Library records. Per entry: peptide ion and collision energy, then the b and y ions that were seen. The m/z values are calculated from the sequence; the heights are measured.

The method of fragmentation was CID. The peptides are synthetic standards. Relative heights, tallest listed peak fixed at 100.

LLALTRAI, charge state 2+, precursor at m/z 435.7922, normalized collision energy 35
132.102 5 y1
203.139 3 y2
227.175 44 b2
287.190 9 y5++
298.213 20 b3
322.708 9 y6++
334.726 2 b6++
359.240 6 y3
370.245 36 b7++
379.250 17 y7++
411.297 18 b4
460.288 26 y4
512.344 3 b5
573.372 19 y5
644.409 100 y6
668.445 7 b6
739.482 23 b7
757.493 4 y7

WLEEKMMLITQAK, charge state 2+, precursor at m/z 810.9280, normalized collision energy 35
300.171 17 b2
346.208 7 y3
409.199 4 b6++
429.213 17 b3
447.256 55 y4
474.720 2 b7++
531.262 3 b8++
532.304 10 y9++
558.256 18 b4
560.340 32 y5
587.804 4 b9++
596.825 6 y10++
638.327 2 b10++
661.346 32 y11++
673.424 32 y6
686.351 16 b5
702.357 4 b11++
717.888 31 y12++
737.875 12 b12++
804.465 39 y7
817.391 5 b6
935.505 100 y8
948.432 15 b7
1061.516 33 b8
1063.600 48 y9
1174.600 62 b9
1192.643 54 y10
1275.648 11 b10
1321.685 40 y11
1403.706 11 b11
1434.770 3 y12
1474.743 12 b12

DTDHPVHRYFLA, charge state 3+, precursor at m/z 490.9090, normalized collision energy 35
203.139 2 y2
217.082 6 b2
235.088 2 b4++
332.109 3 b3
333.148 2 b6++
350.207 2 y3
401.678 4 b7++
403.719 7 y6++
453.253 44 y7++
469.168 26 b4
479.728 31 b8++
501.780 9 y8++
513.271 3 y4
561.260 16 b9++
566.221 2 b5
570.309 36 y9++
627.823 86 y10++
634.794 79 b10++
665.289 3 b6
669.372 12 y5
678.346 12 y11++
691.336 100 b11++
806.431 3 y6
905.499 1 y7
1002.552 4 y8

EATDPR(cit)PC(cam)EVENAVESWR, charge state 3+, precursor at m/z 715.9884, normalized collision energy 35
302.135 2 b3
338.674 2 y5++
361.198 4 y2
417.162 8 b4
431.214 1 y7++
448.230 13 y3
495.736 5 y8++
514.214 3 b5
529.216 7 b9++
545.270 8 y9++
577.273 35 y4
578.751 10 b10++
609.791 4 y10++
643.272 9 b11++
671.299 45 b6
676.341 39 y5
689.806 29 y11++
700.293 17 b12++
735.812 35 b13++
738.333 68 y12++
747.378 10 y6
768.352 2 b7
785.346 25 b14++
816.875 4 y13++
849.867 14 b15++
861.421 14 y7
865.402 20 y14++
893.383 20 b16++
922.915 3 y15++
928.383 5 b8
973.439 7 y16++
986.423 7 b17++
990.464 10 y8
1008.958 100 y17++
1057.426 4 b9
1089.532 1 y9
1156.494 7 b10
1285.536 4 b11
1470.617 2 b13
1698.728 1 b15

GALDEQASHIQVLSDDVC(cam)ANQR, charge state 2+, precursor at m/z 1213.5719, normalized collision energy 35
417.220 5 y3
488.258 4 y4
614.278 1 b6
625.312 3 b12++
648.288 17 y5
685.315 10 b7
747.357 55 y6
772.347 2 b8
827.902 5 y14++
840.397 2 b16++
862.384 73 y7
871.418 2 y15++
906.937 4 y16++
909.406 37 b9
970.966 8 y17++
977.411 23 y8
1005.465 6 b19++
1022.490 75 b10
1035.487 36 y18++
1062.487 2 b20++
1064.443 99 y9
1093.001 8 y19++
1126.516 4 b21++
1149.543 31 y20++
1150.549 41 b11
1177.527 100 y10
1185.061 3 y21++
1249.617 50 b12
1276.595 52 y11
1362.701 62 b13
1404.654 71 y12
1449.733 9 b14
1517.738 49 y13
1564.760 46 b15
1654.797 45 y14
1679.787 39 b16
1741.829 39 y15
1778.856 21 b17
1812.866 16 y16
1938.886 4 b18
1940.924 1 y17

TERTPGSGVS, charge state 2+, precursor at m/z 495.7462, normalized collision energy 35
231.098 2 b2
393.691 5 b8++
443.225 100 b9++
488.246 6 b4
503.246 4 y6
729.353 3 b7
760.395 4 y8
786.374 5 b8
885.442 2 b9

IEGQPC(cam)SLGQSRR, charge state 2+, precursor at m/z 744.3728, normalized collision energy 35
243.134 3 b2
428.214 2 b4
530.769 13 y9++
594.799 1 y10++
603.332 2 y5
623.309 100 y11++
687.831 4 y12++
716.416 1 y6
1060.532 3 y9
1313.627 5 b12

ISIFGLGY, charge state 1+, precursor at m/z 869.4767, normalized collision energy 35
314.207 11 b3
352.187 5 y3
409.208 14 y4
461.276 16 b4
518.297 57 b5
556.277 100 y5
631.381 95 b6
669.361 49 y6
688.403 73 b7
756.393 5 y7

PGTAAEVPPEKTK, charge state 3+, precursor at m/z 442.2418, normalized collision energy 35
327.166 2 b4
350.205 100 y6++
398.203 4 b5
399.740 24 y7++
499.779 2 y9++
527.246 35 b6
535.298 2 y10++
585.822 5 y11++
602.351 17 y5
614.333 10 y12++
626.314 26 b7
699.404 32 y6